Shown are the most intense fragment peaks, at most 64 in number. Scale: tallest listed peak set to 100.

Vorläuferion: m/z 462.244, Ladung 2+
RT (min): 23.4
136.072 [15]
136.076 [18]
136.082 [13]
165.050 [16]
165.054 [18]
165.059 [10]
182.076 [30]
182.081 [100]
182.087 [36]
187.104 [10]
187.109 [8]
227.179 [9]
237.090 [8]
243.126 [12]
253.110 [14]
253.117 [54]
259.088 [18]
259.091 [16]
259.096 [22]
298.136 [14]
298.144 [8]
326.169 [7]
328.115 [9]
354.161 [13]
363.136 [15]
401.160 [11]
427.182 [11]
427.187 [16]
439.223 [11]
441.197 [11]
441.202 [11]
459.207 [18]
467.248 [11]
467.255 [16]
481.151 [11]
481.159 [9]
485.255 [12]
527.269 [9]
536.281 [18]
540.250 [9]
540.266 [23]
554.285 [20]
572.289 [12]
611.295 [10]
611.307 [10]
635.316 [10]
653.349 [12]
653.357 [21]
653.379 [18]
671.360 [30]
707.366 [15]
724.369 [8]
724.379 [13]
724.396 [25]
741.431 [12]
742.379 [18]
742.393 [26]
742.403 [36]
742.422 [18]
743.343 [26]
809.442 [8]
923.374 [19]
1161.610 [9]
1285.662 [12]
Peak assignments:
| m/z | ion |
|---|---|
| 182.081 | y1 +Y |
| 253.117 | y2 +A |
| 439.223 | y4 +SV |
| 259.091 | b2 +EE |
| 485.255 | b4 +IL |
| 572.289 | b5 +S |
| 671.360 | b6 +V |
| 742.403 | b7 +A |
| 354.161 | b3-18 |
| 467.248 | b4-18 |
| 554.285 | b5-18 |
| 653.349 | b6-18 |
| 724.396 | b7-18 |
| 136.076 | immonium Y |
Peptide: EEILSVAY
P(correct): 99%
Elemental formula: C42H66N8O15
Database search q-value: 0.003
Taxon: Homo sapiens
Neutral mass: 922.473 Da
Residues whose order the peaks leave open: none

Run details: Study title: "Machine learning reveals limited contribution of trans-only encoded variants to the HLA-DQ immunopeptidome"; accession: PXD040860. Species: Homo sapiens. Experimental condition: run type: fraction series; strain: IHW09061; material: HLA-homozygous B lymphoblastoid cells; medium: RPMI with 15% fetal bovine serum and sodium pyruvate; extract: HLA-DQ-bound peptides (SPVL3 antibody affinity eluate); fraction: RP-HPLC fraction 22. Protease digestion: not performed. Source instrument: TripleTOF 5600.